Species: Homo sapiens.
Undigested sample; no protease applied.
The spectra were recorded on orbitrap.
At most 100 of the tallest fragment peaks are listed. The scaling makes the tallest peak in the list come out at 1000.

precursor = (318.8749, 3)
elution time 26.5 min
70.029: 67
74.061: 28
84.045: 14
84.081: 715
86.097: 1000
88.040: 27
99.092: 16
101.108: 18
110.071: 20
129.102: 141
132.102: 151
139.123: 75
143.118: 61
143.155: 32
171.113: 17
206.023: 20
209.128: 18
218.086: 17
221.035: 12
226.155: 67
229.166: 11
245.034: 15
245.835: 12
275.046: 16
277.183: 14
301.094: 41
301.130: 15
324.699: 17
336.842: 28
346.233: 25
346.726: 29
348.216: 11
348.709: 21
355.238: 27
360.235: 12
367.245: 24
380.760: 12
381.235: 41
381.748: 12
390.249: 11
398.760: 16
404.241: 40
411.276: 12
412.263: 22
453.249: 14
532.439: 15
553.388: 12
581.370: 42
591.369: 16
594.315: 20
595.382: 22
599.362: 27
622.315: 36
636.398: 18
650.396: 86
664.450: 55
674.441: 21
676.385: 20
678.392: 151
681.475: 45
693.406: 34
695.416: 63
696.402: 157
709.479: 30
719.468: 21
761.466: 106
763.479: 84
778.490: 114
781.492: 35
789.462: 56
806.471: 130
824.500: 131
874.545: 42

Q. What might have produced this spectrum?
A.
* KPKGKGLNL: 90%

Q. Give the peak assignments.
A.
  84.081 imm K-NH3
  86.097 imm L/I
  101.108 a1
  132.102 y1
  209.128 b2-NH3
  226.155 b2
  346.233 b7-H2O++
  346.726 b7-NH3++
  355.238 b7++
  411.276 b4
  412.263 b8++
  681.475 a7
  709.479 b7

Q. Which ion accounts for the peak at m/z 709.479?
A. The ion b7 accounts for m/z 709.479: the first 7 residues (KPKGKGL), charge 1+.

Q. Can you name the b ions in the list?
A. b2, b4, b7 and b8.